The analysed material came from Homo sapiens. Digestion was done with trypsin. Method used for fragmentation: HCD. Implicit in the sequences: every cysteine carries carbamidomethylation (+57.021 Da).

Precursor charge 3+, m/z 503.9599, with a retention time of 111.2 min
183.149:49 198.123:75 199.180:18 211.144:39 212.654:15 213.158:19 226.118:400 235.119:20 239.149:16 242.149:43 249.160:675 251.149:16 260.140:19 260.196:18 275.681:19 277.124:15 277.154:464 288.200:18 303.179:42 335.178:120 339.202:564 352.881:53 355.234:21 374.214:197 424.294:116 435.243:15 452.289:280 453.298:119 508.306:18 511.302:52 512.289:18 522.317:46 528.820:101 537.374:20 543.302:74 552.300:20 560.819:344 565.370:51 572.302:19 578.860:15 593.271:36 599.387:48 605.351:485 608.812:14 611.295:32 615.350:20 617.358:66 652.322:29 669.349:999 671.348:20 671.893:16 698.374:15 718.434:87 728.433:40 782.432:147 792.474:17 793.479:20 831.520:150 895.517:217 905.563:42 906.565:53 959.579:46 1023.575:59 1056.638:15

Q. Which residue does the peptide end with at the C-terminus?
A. Arginine, written R.

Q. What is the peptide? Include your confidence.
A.
#1 LYLPQLIPHM[Oxidation]LR: very high, 99%

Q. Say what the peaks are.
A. 183.149 [internal LP-CO]; 198.123 [internal PQ-CO]; 211.144 [internal LP]; 226.118 [internal PQ]; 235.119 [internal PH]; 242.149 [internal QL]; 249.160 [a2]; 277.154 [b2]; 288.200 [y2]; 303.179 [y5-CH4SO++]; 335.178 [y5++]; 339.202 [internal LPQ]; 355.234 [internal QLI]; 374.214 [y9+++]; 452.289 [internal LPQL]; 512.289 [y8++]; 528.820 [y9-CH4SO++]; 552.300 [y9-NH3++]; 560.819 [y9++]; 572.302 [y4]; 605.351 [y5-CH4SO]; 615.350 [b5]; 617.358 [y10++]; 652.322 [y5-NH3]; 669.349 [y5]; 718.434 [y6-CH4SO]; 728.433 [b6]; 782.432 [y6]; 831.520 [y7-CH4SO]; 895.517 [y7]; 959.579 [y8-CH4SO]; 1023.575 [y8]